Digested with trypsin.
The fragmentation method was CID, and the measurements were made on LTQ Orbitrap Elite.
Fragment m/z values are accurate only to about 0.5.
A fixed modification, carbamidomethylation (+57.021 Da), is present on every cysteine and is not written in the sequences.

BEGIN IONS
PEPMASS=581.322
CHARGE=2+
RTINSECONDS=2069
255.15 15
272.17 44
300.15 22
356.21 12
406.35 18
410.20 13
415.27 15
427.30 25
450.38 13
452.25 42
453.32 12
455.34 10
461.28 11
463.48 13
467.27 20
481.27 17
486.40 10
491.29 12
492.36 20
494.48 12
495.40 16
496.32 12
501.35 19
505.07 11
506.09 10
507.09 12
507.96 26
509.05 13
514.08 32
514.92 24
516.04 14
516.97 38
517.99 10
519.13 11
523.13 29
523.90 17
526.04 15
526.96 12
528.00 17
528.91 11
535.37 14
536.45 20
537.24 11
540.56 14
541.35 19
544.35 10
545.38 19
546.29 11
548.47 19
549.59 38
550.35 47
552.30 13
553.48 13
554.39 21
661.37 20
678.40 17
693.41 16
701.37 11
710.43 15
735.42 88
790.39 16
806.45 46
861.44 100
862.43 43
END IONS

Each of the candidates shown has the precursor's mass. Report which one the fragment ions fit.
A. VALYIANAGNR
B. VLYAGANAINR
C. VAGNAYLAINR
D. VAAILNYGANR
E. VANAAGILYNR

Answer: E, VANAAGILYNR. Matched b and y ions per candidate: 1 for A, 0 for B, 2 for C, 1 for D and 8 for E.

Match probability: 99%
Matched peaks:
mz,ion
452.25,y3
678.40,y5
735.42,y6
806.45,y7
356.21,b4
427.30,b5
710.43,b8
410.20,b5-NH3
467.27,b6-NH3
693.41,b8-NH3
453.32,y3 isotope